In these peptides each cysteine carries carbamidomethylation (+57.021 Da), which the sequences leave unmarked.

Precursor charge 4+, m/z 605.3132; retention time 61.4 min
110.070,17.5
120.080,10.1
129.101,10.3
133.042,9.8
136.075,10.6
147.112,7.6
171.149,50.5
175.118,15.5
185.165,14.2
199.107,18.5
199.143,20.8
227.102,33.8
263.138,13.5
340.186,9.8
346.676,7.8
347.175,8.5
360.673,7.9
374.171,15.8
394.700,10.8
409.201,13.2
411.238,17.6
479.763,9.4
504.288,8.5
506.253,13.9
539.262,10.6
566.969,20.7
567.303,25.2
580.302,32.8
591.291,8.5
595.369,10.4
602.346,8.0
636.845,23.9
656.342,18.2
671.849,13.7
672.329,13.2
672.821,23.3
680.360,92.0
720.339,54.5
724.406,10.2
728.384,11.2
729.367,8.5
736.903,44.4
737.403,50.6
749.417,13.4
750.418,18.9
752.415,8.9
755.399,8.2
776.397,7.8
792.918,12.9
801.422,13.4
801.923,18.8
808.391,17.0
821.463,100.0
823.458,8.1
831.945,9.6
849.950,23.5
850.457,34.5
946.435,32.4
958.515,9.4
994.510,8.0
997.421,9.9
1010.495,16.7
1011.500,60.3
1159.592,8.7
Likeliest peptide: M(ox)AKPFEPELSLSNHPEALVHR
ID confidence: 99%
PTMs: oxidation on M1
Monoisotopic mass: 2417.2162 Da
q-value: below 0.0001
Protein match: Lipase (TGME49_262400, S8F4M1)
Protein's organism: Toxoplasma gondii
Interpreted peaks:
110.070,17.5 [immonium H]
120.080,10.1 [immonium F]
129.101,10.3 [unassigned]
133.042,9.8 [unassigned]
136.075,10.6 [unassigned]
147.112,7.6 [unassigned]
171.149,50.5 [unassigned]
175.118,15.5 [y(1)]
185.165,14.2 [unassigned]
199.107,18.5 [internal-EP-CO]
199.143,20.8 [unassigned]
227.102,33.8 [internal-EP]
263.138,13.5 [unassigned]
340.186,9.8 [internal-PEL]
346.676,7.8 [unassigned]
347.175,8.5 [b(3)]
360.673,7.9 [b(6)^2]
374.171,15.8 [internal-PFE]
394.700,10.8 [unassigned]
409.201,13.2 [b(7)^2]
411.238,17.6 [y(7)^2]
479.763,9.4 [y(8)^2]
504.288,8.5 [unassigned]
506.253,13.9 [unassigned]
539.262,10.6 [unassigned]
566.969,20.7 [y(15)^3]
567.303,25.2 [y(15)^3 13C]
580.302,32.8 [y(10)^2]
591.291,8.5 [b(5)]
595.369,10.4 [y(5)]
602.346,8.0 [unassigned]
636.845,23.9 [y(11)^2]
656.342,18.2 [b(6)-CH4SO]
671.849,13.7 [y(12)-NH3^2]
672.329,13.2 [unassigned]
672.821,23.3 [unassigned]
680.360,92.0 [y(12)^2]
720.339,54.5 [b(6)]
724.406,10.2 [y(6)]
728.384,11.2 [y(13)-NH3^2]
729.367,8.5 [unassigned]
736.903,44.4 [y(13)^2]
737.403,50.6 [y(13)^2 13C]
749.417,13.4 [unassigned]
750.418,18.9 [unassigned]
752.415,8.9 [unassigned]
755.399,8.2 [unassigned]
776.397,7.8 [unassigned]
792.918,12.9 [y(14)-NH3^2]
801.422,13.4 [y(14)^2]
801.923,18.8 [y(14)^2 13C]
808.391,17.0 [unassigned]
821.463,100.0 [y(7)]
823.458,8.1 [unassigned]
831.945,9.6 [unassigned]
849.950,23.5 [y(15)^2]
850.457,34.5 [y(15)^2 13C]
946.435,32.4 [b(8)]
958.515,9.4 [y(8)]
994.510,8.0 [unassigned]
997.421,9.9 [unassigned]
1010.495,16.7 [unassigned]
1011.500,60.3 [unassigned]
1159.592,8.7 [y(10)]

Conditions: The origin of the sample is Toxoplasma gondii ME49. Recorded for this sample: strain: ME49; extract: in-gel tryptic digest. The proteins were cleaved with trypsin. Instrument of acquisition: Orbitrap Eclipse.